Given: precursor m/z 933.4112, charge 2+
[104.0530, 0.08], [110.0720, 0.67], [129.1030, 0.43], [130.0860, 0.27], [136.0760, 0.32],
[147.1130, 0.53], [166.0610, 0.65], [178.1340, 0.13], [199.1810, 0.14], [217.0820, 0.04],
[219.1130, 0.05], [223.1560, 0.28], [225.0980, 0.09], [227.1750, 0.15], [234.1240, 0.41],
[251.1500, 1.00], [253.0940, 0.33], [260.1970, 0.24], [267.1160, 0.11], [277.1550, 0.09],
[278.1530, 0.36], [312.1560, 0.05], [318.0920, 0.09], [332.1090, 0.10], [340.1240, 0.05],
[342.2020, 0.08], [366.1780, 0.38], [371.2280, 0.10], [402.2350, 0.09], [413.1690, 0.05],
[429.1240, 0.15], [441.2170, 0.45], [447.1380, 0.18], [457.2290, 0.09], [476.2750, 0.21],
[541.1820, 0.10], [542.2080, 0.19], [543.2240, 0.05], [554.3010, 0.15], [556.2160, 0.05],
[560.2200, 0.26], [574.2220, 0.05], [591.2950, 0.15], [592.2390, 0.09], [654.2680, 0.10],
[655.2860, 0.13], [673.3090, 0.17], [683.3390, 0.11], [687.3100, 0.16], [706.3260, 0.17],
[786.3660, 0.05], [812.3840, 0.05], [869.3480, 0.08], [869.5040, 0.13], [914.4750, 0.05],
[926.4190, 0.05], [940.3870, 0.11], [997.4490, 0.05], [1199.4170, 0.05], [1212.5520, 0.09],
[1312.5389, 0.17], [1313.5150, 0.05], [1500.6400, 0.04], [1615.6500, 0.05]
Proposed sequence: IHDC(+57.02)QTNANEEIYMK - confident
Chemical formula: C77H120N22O28S2
Theoretical neutral mass: 1864.8084 Da
Error: -0.3 ppm
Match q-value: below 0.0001
Protein: Importin subunit alpha (NCU01249, Q1K6K3)
Location: 483-497
Neutral mass: 1864.808 Da
Assignments: 251.1500 -> b2, 110.0720 -> imm(H), 147.1130 -> y1, 441.2170 -> y3, 129.1030 -> y1-H2O, 366.1780 -> b3, 278.1530 -> y2, 253.0940 -> internal HD, 136.0760 -> imm(Y), 223.1560 -> a2, 130.0860 -> y1-NH3, 1312.5389 -> b11, 554.3010 -> y4, 940.3870 -> b8, 683.3390 -> y5, 654.2680 -> b5, 541.1820 -> internal HDC(+57.02)Q, 225.0980 -> internal HD-CO, 277.1550 -> internal IY, 592.2390 -> b10 2+, 1212.5520 -> y10, 104.0530 -> imm(M), 869.3480 -> b7, 812.3840 -> y6, 1615.6500 -> y13, 926.4190 -> y7, 997.4490 -> y8, 1500.6400 -> y12

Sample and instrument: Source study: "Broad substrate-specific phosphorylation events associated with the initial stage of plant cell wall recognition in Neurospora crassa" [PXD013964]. Organism: Neurospora crassa. The sample: strain: FGSC 2489; genotype: wild type; medium: Vogel's salts, pre-grown on 2% sucrose; treatment: D-galacturonic acid + L-rhamnose; dose: 1 mM each; time: 2 minute. Protease for the digest: trypsin. Spectra from Q Exactive.